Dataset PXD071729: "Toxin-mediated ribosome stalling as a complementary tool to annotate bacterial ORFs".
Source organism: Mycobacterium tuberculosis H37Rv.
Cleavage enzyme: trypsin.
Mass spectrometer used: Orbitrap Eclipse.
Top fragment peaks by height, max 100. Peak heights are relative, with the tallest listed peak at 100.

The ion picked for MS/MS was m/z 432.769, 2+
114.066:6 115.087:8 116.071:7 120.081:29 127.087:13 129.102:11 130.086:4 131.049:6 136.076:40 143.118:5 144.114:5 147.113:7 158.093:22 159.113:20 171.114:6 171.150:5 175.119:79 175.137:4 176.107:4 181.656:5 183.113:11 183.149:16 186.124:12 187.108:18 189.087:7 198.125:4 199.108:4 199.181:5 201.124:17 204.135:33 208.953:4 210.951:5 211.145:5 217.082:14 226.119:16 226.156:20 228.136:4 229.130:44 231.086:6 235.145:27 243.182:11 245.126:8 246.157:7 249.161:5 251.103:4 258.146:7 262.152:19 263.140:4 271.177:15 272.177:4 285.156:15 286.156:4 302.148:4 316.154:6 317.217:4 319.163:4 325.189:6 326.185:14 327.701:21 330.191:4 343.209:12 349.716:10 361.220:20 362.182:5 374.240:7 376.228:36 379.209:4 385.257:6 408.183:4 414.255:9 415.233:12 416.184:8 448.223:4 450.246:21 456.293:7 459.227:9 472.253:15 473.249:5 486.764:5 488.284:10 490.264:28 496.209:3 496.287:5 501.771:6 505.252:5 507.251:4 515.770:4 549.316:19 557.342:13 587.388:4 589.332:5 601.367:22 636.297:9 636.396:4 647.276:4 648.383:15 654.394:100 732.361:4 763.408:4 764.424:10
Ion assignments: 175.119 y1; 246.157 y2; 343.209 y3; 456.293 y4; 557.342 y5; 654.394 y6; 327.701 y6^2; 376.228 y7^2; 211.145 b2; 158.093 y1-17; 229.130 y2-17; 326.185 y3-17; 601.367 b6-18; 183.149 a2
First choice: LPPTLPAR
Confidence: very strong, 99%
Calculated monoisotopic mass: 863.5229 Da
Share of listed intensity explained: 33%
Bond coverage: 7 of 7
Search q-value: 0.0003
Organism: Mycobacterium tuberculosis
Neutral mass: 863.523 Da
Residues the ladder does not order: none
Probably co-isolated: TDVVAFGR (2+, m/z 432.73): 217.082 b2; 316.154 b3; 379.209 y3; 450.246 y4; 549.316 y5; 648.383 y6; 763.408 y7